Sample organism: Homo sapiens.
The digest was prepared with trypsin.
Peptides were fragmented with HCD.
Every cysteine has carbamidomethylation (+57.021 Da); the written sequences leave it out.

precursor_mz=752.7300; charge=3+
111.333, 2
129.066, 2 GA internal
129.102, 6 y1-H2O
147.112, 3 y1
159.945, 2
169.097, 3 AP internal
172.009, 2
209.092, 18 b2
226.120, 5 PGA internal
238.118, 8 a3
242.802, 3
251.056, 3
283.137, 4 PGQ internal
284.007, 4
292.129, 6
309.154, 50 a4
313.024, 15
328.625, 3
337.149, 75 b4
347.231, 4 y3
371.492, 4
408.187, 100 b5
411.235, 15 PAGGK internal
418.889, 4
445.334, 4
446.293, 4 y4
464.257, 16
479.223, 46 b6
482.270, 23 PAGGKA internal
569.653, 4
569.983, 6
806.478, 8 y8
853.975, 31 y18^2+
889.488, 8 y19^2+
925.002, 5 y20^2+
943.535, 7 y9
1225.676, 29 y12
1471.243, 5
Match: [Gln->pyro-Glu]-QPGAAAAPAGGKAPGQHGGFVVTVK
Reliability: fairly confident, 90%
PTMs: cyclisation to pyroglutamate on the N-terminus
Monoisotopic mass: 2255.1811 Da
Share of listed intensity explained: 84%
Backbone bonds with an ion: 11 of 24
Protein: SWI/SNF-related matrix-associated actin-dependent regulator of chromatin subfamily E member 1-related (HMG20B, Q9P0W2)
Organism: Homo sapiens
Residues whose order the peaks leave open: Q1-P2, G3-A4, P8-A13, P14-Q16, G18-V21, T23-V24